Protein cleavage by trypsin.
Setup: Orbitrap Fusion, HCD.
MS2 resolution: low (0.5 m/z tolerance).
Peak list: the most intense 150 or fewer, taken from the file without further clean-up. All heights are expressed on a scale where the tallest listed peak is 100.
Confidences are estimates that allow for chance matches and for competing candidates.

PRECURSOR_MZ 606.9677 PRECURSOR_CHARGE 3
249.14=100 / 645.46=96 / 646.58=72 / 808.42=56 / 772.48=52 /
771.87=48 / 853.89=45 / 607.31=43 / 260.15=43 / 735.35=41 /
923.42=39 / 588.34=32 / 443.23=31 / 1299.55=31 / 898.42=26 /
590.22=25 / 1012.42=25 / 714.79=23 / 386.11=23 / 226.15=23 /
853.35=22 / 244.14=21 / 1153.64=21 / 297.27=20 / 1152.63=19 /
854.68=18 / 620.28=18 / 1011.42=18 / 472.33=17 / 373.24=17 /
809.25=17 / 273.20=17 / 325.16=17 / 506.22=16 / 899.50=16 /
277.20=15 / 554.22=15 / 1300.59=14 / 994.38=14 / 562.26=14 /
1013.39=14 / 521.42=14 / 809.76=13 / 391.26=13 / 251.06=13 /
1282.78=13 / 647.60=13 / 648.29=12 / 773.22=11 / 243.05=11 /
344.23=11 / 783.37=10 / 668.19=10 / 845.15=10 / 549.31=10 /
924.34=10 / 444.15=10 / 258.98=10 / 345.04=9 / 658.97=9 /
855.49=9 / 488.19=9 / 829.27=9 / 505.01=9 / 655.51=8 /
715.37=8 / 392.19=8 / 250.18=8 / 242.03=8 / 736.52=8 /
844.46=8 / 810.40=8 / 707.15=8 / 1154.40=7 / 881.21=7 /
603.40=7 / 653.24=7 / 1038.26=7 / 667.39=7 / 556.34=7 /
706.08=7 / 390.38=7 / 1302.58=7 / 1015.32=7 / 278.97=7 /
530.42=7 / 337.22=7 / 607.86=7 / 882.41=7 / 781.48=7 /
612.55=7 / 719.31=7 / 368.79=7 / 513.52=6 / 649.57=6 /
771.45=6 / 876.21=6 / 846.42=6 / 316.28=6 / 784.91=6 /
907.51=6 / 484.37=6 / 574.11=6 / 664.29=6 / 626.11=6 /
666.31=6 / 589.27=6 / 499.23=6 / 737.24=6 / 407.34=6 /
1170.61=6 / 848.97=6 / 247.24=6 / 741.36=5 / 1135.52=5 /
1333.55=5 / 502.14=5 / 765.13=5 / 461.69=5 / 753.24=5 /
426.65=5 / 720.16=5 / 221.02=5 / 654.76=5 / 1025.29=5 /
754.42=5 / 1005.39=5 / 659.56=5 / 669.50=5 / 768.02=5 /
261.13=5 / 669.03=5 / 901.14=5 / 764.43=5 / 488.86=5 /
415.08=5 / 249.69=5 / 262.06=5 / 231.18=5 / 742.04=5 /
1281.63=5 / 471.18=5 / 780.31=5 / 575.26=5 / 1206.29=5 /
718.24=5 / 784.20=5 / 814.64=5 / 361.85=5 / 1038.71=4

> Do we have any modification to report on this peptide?
None to report.

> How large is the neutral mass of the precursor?
Mass (neutral) 1817.881 Da, computed as (m/z − 1.00728) × 3.

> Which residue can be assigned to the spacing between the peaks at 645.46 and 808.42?
The spacing comes out at 162.96. That corresponds to tyrosine (Y), residue mass 163.06.

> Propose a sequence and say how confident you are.
1. LYDKFNDDYGSQILK - very strong

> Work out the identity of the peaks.
  249.14 a2
  260.15 y2
  277.20 b2
  373.24 y3
  391.26 b6^2
  506.22 b8^2
  588.34 y5
  589.27 y5 isotope
  645.46 y6
  667.39 b5
  714.79 y12^2 or b12-18^2
  771.87 y13^2
  780.31 b13^2
  808.42 y7
  809.25 y7 isotope
  853.89 y14^2
  923.42 y8
  924.34 y8 isotope
  1011.42 b8
  1152.63 y10
  1299.55 y11
  1300.59 y11 isotope

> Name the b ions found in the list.
b2, b5, b6, b8 and b13.